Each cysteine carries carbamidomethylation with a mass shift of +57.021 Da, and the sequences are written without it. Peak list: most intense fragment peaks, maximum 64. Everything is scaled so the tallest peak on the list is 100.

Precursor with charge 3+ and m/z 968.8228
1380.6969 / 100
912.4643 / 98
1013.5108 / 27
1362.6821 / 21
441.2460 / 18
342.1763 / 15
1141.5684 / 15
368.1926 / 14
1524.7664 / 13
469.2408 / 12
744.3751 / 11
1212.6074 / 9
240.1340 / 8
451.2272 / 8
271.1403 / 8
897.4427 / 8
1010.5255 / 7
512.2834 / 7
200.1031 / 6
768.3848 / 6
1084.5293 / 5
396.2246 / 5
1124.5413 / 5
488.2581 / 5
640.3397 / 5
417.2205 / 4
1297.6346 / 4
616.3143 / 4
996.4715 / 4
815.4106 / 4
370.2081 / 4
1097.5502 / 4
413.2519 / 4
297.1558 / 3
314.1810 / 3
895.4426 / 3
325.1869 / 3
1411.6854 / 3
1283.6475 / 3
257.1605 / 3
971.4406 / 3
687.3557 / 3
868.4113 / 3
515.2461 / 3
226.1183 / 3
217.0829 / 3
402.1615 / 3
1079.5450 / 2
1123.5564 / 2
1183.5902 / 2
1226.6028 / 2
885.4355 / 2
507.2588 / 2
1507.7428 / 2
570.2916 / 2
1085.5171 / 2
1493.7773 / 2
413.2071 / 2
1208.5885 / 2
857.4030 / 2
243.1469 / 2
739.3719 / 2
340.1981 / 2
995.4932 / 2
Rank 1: GAAAAVAQQELSEANIPAAQTPAGAQAGGQR (firm, 99%)
Modifications: none
Chemical formula: C120H198N40O44
Monoisotopic mass: 2903.4486 Da
Mass error: -0.7 ppm
Explained intensity: 91%
Bond coverage: 24 of 30
Observed mass: 2903.447 Da
Peak labels:
  200.1031 b3
  217.0829 int. SE
  226.1183 int. PAG
  240.1340 int. PAA
  243.1469 a4
  271.1403 b4
  297.1558 int. PAGA
  314.1810 a5
  325.1869 int. NIP
  342.1763 b5
  368.1926 int. PAAQ
  370.2081 int. AVAQ
  396.2246 int. ANIP
  402.1615 int. SEAN
  413.2519 a6
  417.2205 y4
  441.2460 b6
  469.2408 int. PAAQT
  488.2581 y5
  507.2588 y11²⁺
  512.2834 b7
  616.3143 y6
  640.3397 b8
  687.3557 y7
  744.3751 y8
  815.4106 y9
  895.4426 y10-NH3
  897.4427 b10
  912.4643 y10
  995.4932 y11-H2O
  1010.5255 b11
  1013.5108 y11
  1079.5450 b12-H2O
  1097.5502 b12
  1123.5564 y12-H2O
  1124.5413 y12-NH3
  1141.5684 y12
  1208.5885 b13-H2O
  1212.6074 y13
  1226.6028 b13
  1283.6475 y14
  1297.6346 b14
  1362.6821 y15-H2O
  1380.6969 y15
  1411.6854 b15
  1493.7773 y16
  1507.7428 b16-NH3
  1524.7664 b16

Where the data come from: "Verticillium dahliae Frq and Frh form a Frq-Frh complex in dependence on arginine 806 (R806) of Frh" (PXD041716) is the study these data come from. Source species: Verticillium dahliae JR2. Proteolysis was carried out with trypsin. Instrument = Q Exactive HF. Processing: isotope clusters collapsed and converted to charge 1; other peaks left as measured.